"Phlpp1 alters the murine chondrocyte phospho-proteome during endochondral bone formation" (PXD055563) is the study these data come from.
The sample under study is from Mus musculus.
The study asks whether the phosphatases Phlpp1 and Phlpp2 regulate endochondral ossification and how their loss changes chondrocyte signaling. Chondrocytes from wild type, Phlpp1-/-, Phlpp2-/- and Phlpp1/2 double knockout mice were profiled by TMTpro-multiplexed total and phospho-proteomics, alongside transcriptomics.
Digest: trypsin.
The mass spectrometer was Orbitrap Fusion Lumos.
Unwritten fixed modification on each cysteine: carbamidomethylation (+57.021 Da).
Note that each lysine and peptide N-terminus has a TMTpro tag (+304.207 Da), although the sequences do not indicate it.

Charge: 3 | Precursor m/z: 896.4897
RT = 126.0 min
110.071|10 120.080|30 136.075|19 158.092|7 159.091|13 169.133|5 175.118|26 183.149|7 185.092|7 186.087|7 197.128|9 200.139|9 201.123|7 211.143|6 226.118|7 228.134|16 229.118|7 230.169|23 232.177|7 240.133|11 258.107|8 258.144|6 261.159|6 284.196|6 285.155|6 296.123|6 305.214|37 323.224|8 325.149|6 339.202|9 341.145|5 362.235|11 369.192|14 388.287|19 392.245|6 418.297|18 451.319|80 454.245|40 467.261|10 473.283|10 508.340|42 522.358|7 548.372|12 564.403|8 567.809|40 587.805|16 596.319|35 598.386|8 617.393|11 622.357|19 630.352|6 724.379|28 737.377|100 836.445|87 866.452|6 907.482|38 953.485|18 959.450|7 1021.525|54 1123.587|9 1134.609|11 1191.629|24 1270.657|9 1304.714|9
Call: GPYDVANLGLLFGLSENDGK
P(correct): 99%
Formula: C109[13C]14H193N25[15N]4O37
Theoretical neutral mass: 2686.4463 Da
Share of listed intensity explained: 60%
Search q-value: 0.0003
Observed mass: 2686.447 Da
Peak assignments:
110.071|10[?] 120.080|30[imm F] 136.075|19[imm Y] 158.092|7[internal AN-CO] 159.091|13[?] 169.133|5[?] 175.118|26[?] 183.149|7[?] 185.092|7[?] 186.087|7[internal AN] 197.128|9[?] 200.139|9[internal NL-CO] 201.123|7[internal LS] 211.143|6[?] 226.118|7[?] 228.134|16[internal NL] 229.118|7[?] 230.169|23[?] 232.177|7[?] 240.133|11[internal GLS-H2O] 258.107|8[?] 258.144|6[internal GLS] 261.159|6[internal LF] 284.196|6[internal LGL] 285.155|6[internal VAN] 296.123|6[?] 305.214|37[intact tag] 323.224|8[?] 325.149|6[?] 339.202|9[?] 341.145|5[?] 362.235|11[b1] 369.192|14[?] 388.287|19[?] 392.245|6[?] 418.297|18[?] 451.319|80[y1] 454.245|40[?] 467.261|10[?] 473.283|10[?] 508.340|42[y2] 522.358|7[?] 548.372|12[?] 564.403|8[?] 567.809|40[?] 587.805|16[?] 596.319|35[?] 598.386|8[?] 617.393|11[?] 622.357|19[b3] 630.352|6[?] 724.379|28[?] 737.377|100[b4] 836.445|87[b5] 866.452|6[y5] 907.482|38[b6] 953.485|18[y6] 959.450|7[?] 1021.525|54[b7] 1123.587|9[y8] 1134.609|11[b8] 1191.629|24[b9] 1270.657|9[y9] 1304.714|9[b10]